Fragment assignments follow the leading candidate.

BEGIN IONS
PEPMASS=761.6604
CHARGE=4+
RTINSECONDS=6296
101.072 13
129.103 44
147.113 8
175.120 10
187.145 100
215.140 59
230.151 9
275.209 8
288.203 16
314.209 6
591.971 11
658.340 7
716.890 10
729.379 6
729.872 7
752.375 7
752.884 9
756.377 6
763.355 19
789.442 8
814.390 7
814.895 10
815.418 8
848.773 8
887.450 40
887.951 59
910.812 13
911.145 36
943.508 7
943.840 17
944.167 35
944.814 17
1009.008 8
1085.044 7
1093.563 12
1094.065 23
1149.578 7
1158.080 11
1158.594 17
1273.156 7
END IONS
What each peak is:
- imm. Q, 101.072
- y(1)-H2O, 129.103
- y(1), 147.113
- a(2), 187.145
- b(2), 215.140
- int TK, 230.151
- y(2), 275.209
- b(3), 314.209
- y(14)+++, 591.971
- y(11)++, 716.890
- y(18)+++, 729.379
- y(6), 789.442
- y(21)+++, 848.773
- y(14)++, 887.450
- y(14)++ iso1, 887.951
- y(23)+++, 910.812
- y(23)+++ iso1, 911.145
- y(24)+++, 943.840
- y(24)+++ iso1, 944.167
- y(18)-NH3++, 1085.044
- y(18)++, 1093.563
- y(18)++ iso1, 1094.065
- y(19)-NH3++, 1149.578
- y(19)++, 1158.080
Putative peptide: TLVSVTKEGLELPEDEEEKKKQEEKK (prob. 0.90)
Modifications: none | Theoretical neutral mass: 3042.5972 Da | Share of listed intensity explained: 77% | Backbone bonds with an ion: 10 of 25 | Neutral mass: 3042.612 Da | Order not shown by the fragments: T1-L2, S4-V5, T6-K7, G9-L12, P13-D15, E16-K20, K21-E24

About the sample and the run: This sample is of Homo sapiens origin. Experimental condition: material: cell line; strain: OVCA433. The proteins underwent trypsin digestion. The data were collected using HCD fragmentation.